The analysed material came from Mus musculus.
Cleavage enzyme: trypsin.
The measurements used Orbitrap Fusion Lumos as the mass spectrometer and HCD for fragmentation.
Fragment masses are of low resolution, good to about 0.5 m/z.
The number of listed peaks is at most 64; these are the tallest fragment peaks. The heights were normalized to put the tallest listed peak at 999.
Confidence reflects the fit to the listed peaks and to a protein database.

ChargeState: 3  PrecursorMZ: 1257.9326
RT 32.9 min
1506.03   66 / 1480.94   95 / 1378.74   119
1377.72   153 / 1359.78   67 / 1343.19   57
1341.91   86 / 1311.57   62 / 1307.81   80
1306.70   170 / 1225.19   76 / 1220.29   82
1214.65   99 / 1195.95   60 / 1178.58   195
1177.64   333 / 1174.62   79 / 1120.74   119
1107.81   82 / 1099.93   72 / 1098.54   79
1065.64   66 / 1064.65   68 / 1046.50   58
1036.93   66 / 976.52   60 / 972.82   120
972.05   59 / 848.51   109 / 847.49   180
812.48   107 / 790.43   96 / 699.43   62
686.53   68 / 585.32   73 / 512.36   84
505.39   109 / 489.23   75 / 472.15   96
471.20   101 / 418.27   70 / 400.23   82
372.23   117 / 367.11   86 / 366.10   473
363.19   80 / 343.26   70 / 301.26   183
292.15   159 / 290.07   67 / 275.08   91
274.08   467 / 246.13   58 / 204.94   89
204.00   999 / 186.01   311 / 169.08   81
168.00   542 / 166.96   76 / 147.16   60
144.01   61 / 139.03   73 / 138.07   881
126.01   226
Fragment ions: 147.16 (y1), 418.27 (y4), 505.39 (y5), 790.43 (y8), 847.49 (y9), 976.52 (y10), 1120.74 (y12), 1177.64 (y13), 1306.70 (y14), 1377.72 (y15), 489.23 (b6), 699.43 (b8), 812.48 (b9), 1174.62 (b12), 343.26 (y3-H2O), 400.23 (y4-H2O), 1359.78 (y15-H2O), 471.20 (b6-H2O), 848.51 (y9 isotope), 1178.58 (y13 isotope), 1307.81 (y14 isotope), 1378.74 (y15 isotope)
Match: SGGASEPLLPHQPSLETQLYCGQAEGGSEGPSTSGTLK via the M+1 peak
Confidence in the match: good, 90%
Runners-up: -
Mods: none
Molecular formula: C159H252N44O60S
Monoisotopic mass: 3769.7741 Da
Backbone bonds with an ion: 14 of 37
From protein: Band 3 anion transport protein (Slc4a1, P04919)
Residues: 195-232
Precursor neutral mass: 3770.776 Da (M+1 peak)
Stretches of unproven order: S1-E6, P7-L8, P10-Q12, P13-Q23, G27-S28, P31-T33, G35-L37